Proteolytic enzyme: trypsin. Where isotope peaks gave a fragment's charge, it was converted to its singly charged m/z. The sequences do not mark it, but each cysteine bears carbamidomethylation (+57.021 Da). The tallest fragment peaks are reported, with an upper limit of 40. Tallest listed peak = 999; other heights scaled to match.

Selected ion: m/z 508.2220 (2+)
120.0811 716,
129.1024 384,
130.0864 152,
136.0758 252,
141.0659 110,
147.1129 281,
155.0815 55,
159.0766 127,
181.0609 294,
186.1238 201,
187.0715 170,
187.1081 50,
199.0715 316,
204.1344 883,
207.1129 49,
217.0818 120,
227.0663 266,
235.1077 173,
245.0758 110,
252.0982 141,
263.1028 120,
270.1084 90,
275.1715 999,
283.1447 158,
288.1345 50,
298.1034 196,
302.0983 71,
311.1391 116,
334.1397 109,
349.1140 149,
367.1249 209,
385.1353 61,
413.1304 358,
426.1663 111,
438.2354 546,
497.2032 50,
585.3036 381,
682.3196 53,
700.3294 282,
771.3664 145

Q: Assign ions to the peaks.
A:
m/z 120.0811: Imm-F
m/z 129.1024: y1-H2O
m/z 130.0864: y1-NH3
m/z 136.0758: Imm-Y
m/z 147.1129: y1
m/z 159.0766: internal DA-CO
m/z 186.1238: y2-H2O
m/z 187.0715: internal DA
m/z 187.1081: y2-NH3
m/z 204.1344: y2
m/z 207.1129: internal YA-CO
m/z 217.0818: a2
m/z 227.0663: b2-H2O
m/z 235.1077: internal YA
m/z 245.0758: b2
m/z 263.1028: internal DF
m/z 275.1715: y3
m/z 283.1447: internal FY-CO
m/z 298.1034: b3-H2O
m/z 302.0983: internal DAD
m/z 311.1391: internal FY
m/z 334.1397: internal ADF
m/z 413.1304: b4-H2O
m/z 426.1663: internal DFY
m/z 438.2354: y4
m/z 497.2032: internal ADFY
m/z 585.3036: y5
m/z 682.3196: y6-H2O
m/z 700.3294: y6
m/z 771.3664: y7

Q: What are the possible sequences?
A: EDADFYAGK (firm, 99%)